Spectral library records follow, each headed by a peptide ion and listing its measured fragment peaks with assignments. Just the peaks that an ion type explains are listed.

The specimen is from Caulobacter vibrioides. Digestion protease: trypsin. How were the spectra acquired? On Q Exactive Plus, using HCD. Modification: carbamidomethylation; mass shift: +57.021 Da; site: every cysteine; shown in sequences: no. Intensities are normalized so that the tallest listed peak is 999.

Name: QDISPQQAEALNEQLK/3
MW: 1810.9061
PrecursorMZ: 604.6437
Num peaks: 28
129.102 420 y1-H2O
130.086 173 y1-NH3
147.113 519 y1
173.091 254 internal-AE-CO
201.086 449 internal-AE
201.123 174 internal-IS
226.082 143 b2-H2O
226.118 998 internal-PQ
228.133 186 internal-LN
244.093 681 b2
260.197 201 y2
354.174 205 internal-PQQ
357.177 442 b3
371.231 149 y3-NH3
372.149 146 internal-NEQ
388.257 169 y3
426.197 742 b4-H2O
427.185 519 b4-NH3
444.207 795 b4
485.232 130 internal-LNEQ
517.298 190 y4
631.338 999 y5
651.307 188 b6-H2O
669.322 543 b6
744.420 453 y6
815.460 839 y7
944.506 754 y8
1015.540 432 y9
How sure: 0.99

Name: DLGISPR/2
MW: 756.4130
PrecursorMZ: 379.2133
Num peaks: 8
70.066 250 imm P
86.097 865 imm L/I
175.120 69 y1
201.123 999 a2
229.118 189 b2
359.203 172 y3
472.287 53 y4
529.308 519 y5
How sure: 0.98

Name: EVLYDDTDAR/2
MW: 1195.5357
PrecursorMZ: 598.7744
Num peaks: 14
86.097 831 imm L/I
102.055 49 a1
136.076 681 imm Y
175.119 151 y1
201.123 999 a2
211.106 93 b2-H2O
229.118 573 b2
246.156 632 y2
324.192 66 b3-H2O
462.229 212 y4
577.256 337 y5
692.284 641 y6
855.348 641 y7
968.426 442 y8
How sure: 0.99

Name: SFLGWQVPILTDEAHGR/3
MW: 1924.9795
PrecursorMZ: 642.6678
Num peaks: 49
159.092 262 imm W
171.113 22 internal-LG
175.119 23 y1
183.149 220 internal-PI-CO
197.128 22 internal-VP
200.139 153 internal-QV-CO
207.113 999 a2
211.144 154 internal-PI
216.113 68 internal-GW-CO
228.134 75 internal-QV
232.140 53 y2
235.108 508 b2
244.108 236 internal-GW
287.149 10 internal-WQ-CO
315.144 183 internal-WQ
324.226 48 internal-PIL
330.181 29 b3-H2O
348.195 50 b3
352.170 17 y3-NH3
357.192 37 internal-LGW
369.198 60 y3
372.166 326 internal-GWQ
387.201 15 b4-H2O
393.180 23 y7++
405.212 37 b4
414.212 25 internal-WQV
440.236 85 y4
449.721 56 y8++
471.233 59 internal-GWQV
485.250 54 internal-LGWQ
506.263 19 y9++
540.303 24 internal-PILTD
545.786 40 y10-H2O++
546.279 21 y10-NH3++
554.791 297 y10++
569.278 142 y5
604.323 68 y11++
659.347 19 y12-H2O++
659.846 21 y12-NH3++
684.304 107 y6
785.352 274 y7
818.422 22 b7
881.418 17 y8-NH3
898.437 298 y8
1011.525 78 y9
1090.560 22 y10-H2O
1091.550 31 y10-NH3
1108.573 965 y10
1207.642 96 y11
How sure: 0.99

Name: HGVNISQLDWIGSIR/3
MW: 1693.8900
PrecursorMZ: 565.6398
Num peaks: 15
159.091 556 imm W
175.119 138 y1
294.155 120 b3
295.657 150 b6-H2O++
408.198 343 b4
432.255 999 y4
521.283 350 b5
545.340 408 y5
590.301 88 b6-H2O
608.319 90 b6
731.415 411 y6
736.372 154 b7
846.444 410 y7
959.531 273 y8
964.483 329 b9
How sure: 0.99